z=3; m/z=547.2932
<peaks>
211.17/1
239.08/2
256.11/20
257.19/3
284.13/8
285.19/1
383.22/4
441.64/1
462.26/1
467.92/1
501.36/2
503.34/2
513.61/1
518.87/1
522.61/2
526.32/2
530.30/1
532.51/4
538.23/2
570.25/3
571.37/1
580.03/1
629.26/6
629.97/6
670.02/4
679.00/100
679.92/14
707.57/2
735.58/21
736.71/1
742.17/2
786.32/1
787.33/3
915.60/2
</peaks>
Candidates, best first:
1) (+57.02)-LLVVDKETDEFFK | very likely, 85%
2) anything else | long shot, 15%
PTMs: carbamidomethylation on the N-terminus
Precursor error: +4.4 ppm
Matched intensity: 75%
Bonds covered: 5 of 12
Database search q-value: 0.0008
Precursor neutral mass: 1638.858 Da
Stretches of unproven order: V4-E7, T8-D9, E10-K13
Explained peaks:
y11++ 679.00
y12++ 735.58
a2 256.11
b2 284.13
y10++ 629.26
y11-H2O++ 670.02
b3 383.22
y4 570.25
y6 786.32
y4 isotope 571.37

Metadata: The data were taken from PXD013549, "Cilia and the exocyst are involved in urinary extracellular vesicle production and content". Organism of origin: Canis lupus familiaris. Sample conditions: strain: MDCK; material: extracellular vesicles from conditioned medium; medium: MEM with 5% exosome-depleted FBS; extract: ultracentrifugation pellet, tryptic digest. Protease for the digest: trypsin. Instrument: LTQ Orbitrap Elite. Fragment tolerance: 0.5 m/z.